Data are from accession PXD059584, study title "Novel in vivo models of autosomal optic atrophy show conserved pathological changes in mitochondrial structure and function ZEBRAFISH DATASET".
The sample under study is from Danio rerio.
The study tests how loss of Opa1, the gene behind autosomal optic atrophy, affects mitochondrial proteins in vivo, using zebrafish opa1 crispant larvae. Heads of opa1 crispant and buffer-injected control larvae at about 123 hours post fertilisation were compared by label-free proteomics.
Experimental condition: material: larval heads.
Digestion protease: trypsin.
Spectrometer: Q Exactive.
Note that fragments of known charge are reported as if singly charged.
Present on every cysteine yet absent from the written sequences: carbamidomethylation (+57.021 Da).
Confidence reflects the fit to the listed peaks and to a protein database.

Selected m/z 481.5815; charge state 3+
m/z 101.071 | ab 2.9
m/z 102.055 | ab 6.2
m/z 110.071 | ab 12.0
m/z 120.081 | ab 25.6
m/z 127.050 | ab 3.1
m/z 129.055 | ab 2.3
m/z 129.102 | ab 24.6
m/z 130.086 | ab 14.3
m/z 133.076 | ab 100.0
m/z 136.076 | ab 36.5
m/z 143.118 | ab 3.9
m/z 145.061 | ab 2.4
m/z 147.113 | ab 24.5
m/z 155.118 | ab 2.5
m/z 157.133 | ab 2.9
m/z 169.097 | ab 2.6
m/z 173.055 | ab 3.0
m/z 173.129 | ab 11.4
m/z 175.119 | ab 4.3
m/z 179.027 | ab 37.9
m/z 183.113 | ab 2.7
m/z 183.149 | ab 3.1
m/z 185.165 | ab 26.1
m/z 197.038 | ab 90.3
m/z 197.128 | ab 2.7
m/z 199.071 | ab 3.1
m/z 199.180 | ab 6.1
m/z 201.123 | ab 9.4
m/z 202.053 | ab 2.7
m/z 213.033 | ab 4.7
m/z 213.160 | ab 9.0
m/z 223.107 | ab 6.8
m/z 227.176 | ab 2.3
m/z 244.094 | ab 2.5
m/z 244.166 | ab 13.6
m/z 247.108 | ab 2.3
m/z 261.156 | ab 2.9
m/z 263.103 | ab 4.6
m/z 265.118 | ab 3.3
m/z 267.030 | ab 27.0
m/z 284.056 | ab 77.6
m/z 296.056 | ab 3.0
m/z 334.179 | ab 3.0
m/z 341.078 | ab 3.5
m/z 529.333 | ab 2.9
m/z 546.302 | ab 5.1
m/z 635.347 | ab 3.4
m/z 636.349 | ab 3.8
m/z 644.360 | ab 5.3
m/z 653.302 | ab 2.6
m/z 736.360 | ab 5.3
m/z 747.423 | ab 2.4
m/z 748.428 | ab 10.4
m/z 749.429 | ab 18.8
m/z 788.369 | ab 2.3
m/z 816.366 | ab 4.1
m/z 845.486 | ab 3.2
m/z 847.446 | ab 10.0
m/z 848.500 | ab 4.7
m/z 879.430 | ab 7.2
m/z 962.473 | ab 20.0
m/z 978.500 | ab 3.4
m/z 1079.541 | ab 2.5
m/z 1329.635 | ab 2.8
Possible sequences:
  LSYTVFDRAENK (almost certain, 99%)
Theoretical neutral mass: 1441.7201 Da; Intensity explained: 23%; Bond coverage: 7 of 11; Species: Danio rerio; Neutral mass: 1441.723 Da; Residues whose order the peaks leave open: F6-E10
Fragment ions: y_1 147.113, y_2 261.156, y_7 879.430, y_8 978.500, y_9 1079.541, y_11 1329.635, b_2 201.123, y_1-H2O 129.102, y_1-NH3 130.086, b_2-H2O 183.113, a_2 173.129, imm. E 102.055, imm. F 120.081, imm. Y 136.076